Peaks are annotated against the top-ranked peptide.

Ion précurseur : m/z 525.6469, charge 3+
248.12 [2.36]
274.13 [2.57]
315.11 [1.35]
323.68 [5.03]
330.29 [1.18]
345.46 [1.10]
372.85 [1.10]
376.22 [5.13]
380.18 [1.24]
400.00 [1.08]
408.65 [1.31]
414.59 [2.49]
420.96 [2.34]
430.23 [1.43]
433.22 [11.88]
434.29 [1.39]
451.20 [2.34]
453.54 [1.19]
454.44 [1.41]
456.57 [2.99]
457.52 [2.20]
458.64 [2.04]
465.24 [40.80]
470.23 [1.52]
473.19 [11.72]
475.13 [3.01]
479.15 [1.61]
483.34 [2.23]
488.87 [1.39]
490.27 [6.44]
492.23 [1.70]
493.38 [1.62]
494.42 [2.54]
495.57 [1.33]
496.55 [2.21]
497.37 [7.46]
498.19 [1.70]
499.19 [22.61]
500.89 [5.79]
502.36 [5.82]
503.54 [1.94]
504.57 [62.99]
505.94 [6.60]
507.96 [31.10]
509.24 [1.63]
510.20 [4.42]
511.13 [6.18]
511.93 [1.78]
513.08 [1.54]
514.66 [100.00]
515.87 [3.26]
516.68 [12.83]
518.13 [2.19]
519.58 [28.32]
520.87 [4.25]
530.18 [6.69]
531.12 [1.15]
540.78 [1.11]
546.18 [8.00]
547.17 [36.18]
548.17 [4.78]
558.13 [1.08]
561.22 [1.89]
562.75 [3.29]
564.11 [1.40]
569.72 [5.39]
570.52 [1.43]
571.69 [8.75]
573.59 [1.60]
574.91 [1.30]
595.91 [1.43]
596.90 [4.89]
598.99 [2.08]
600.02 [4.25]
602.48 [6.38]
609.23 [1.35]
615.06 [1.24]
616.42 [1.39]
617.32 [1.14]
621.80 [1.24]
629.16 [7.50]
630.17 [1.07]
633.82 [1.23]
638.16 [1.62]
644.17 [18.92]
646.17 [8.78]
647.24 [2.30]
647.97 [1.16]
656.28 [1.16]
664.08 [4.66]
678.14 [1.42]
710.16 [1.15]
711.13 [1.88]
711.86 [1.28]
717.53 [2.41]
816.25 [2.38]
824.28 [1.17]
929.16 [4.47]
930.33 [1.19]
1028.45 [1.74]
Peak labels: [(376.22, "y1"), (433.22, "y2"), (434.29, "y2 isotope"), (465.24, "b7(2+)"), (502.36, "b3"), (503.54, "b3 isotope"), (514.66, "b8(2+)"), (519.58, "precursor-H2O(3+)"), (547.17, "y3"), (548.17, "y3 isotope"), (571.69, "b9(2+)"), (646.17, "y4"), (647.24, "y4 isotope"), (816.25, "b6")]
Peptide: (tmt)-QSGLSNLVNGK(tmt) (99%)
Molecular formula: C62[13C]8H121N17[15N]2O21
Monoisotopic mass: 1573.9194 Da
Bond coverage: 6 of 10
From protein: E3 ubiquitin-protein ligase TRIM33 (Trim33, Q99PP7)
Residues: 866-876
Organism: Mus musculus
Observed mass: 1573.919 Da
Order not shown by the fragments: Q1-G3, L4-N6

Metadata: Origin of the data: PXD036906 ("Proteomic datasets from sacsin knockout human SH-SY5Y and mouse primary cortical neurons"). The sample derives from Mus musculus. The proteins underwent trypsin digestion. For these spectra the fragmentation method was CID. Fragments were measured at unit resolution, so match them within 0.5 m/z.